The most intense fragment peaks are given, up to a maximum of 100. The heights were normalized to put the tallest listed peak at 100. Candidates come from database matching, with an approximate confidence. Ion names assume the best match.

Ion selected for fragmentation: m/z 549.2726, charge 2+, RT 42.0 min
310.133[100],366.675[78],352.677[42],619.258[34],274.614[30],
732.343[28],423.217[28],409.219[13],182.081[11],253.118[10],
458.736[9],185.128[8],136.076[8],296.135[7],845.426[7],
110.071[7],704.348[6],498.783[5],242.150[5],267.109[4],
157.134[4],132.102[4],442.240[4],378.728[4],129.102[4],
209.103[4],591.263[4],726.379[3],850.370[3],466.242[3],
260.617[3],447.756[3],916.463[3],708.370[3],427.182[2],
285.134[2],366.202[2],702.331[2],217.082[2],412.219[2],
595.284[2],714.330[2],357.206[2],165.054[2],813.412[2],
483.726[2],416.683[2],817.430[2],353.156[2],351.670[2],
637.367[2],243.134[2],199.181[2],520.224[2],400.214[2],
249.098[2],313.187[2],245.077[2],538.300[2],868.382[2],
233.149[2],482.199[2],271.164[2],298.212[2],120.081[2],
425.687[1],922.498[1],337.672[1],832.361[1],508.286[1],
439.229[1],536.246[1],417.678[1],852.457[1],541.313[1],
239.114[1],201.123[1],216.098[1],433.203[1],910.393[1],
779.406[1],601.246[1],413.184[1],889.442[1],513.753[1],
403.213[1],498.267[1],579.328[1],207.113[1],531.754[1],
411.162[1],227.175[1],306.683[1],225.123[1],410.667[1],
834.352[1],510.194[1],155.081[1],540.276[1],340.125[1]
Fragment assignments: 182.081: y1, 253.118: y2, 366.202: y3, 267.109: b2, 411.162: b4, 274.614: b5^2, 619.258: b6, 310.133: b6^2, 732.343: b7, 366.675: b7^2, 845.426: b8, 423.217: b8^2, 916.463: b9, 458.736: b9^2, 249.098: b2-H2O, 601.246: b6-H2O, 714.330: b7-H2O, 239.114: a2, 591.263: a6, 704.348: a7, 817.430: a8, 157.134: internal AI-CO, 185.128: internal AI, 199.181: internal II-CO, 209.103: internal HA, 217.082: internal ES, 227.175: internal II, 298.212: internal AII, 353.156: internal SGHA, 110.071: immonium H, 136.076: immonium Y
Ranked matches:
- HESGHAIIAY, secure, 99%
Elemental formula: C49H72N14O15
Monoisotopic mass: 1096.5302 Da
Mass error: +0.4 ppm
Cleavages seen: 7 of 9
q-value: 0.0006
Protein match: ATP-dependent zinc metalloprotease YME1L1 (YME1L1, Q96TA2)
Organism: Homo sapiens
Precursor neutral mass: 1096.531 Da
Residues the ladder does not order: H1-E2, S3-G4
Apparently also in the isolation window: DESQVVTRY, 2+, precursor 548.77. Ions: 245.077: b2, 439.229: y3, 538.300: y4, 637.367: y5, 852.457: y7

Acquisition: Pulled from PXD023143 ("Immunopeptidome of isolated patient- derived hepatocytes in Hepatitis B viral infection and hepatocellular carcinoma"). The sample was sourced from Homo sapiens. Experimental condition: extract: HLA-I bound peptides (immunoprecipitation). No protease was used to prepare these peptides. For these measurements the instrument was Orbitrap Fusion Lumos and fragmentation was done by HCD.